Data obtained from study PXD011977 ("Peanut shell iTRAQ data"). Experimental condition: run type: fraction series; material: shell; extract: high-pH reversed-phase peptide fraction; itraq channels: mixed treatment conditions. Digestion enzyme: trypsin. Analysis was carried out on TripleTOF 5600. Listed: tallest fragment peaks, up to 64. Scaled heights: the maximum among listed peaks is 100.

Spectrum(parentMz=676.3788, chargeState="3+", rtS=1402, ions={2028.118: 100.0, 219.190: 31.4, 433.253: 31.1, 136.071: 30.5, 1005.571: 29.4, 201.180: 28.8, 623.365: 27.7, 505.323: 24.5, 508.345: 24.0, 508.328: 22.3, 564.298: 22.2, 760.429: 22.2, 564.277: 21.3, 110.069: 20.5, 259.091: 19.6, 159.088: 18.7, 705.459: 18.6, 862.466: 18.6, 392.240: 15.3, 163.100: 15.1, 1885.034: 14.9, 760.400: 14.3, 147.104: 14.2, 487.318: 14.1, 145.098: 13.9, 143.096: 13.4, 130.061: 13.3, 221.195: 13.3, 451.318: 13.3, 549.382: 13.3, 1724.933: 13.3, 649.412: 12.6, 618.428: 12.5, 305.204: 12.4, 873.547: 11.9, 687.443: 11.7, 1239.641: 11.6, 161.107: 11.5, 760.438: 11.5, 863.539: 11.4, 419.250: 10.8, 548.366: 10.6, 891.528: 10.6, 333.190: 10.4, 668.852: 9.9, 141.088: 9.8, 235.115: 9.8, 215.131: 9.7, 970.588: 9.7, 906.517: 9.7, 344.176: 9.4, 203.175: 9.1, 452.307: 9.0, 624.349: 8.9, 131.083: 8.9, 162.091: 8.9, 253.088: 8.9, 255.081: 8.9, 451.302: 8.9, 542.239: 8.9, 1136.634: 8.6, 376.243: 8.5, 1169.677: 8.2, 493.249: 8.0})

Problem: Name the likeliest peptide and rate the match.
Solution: [iTRAQ8plex]-SIISWNYVHDGK[iTRAQ8plex] (confidence 99%)

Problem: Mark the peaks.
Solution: 110.069 -> imm H; 392.240 -> b1; 451.318 -> y1; 487.318 -> b2-H2O; 505.323 -> b2; 508.345 -> y2; 623.365 -> y3; 687.443 -> b4-H2O; 760.400 -> b10++; 760.429 -> y4; 891.528 -> b5; 1005.571 -> b6

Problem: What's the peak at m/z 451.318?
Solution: At m/z 451.318: y1, corresponding to the last residue (K), charge 1+.

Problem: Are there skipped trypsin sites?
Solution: Missed sites: 0.

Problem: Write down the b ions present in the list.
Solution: b1, b2, b5, b6 and b10.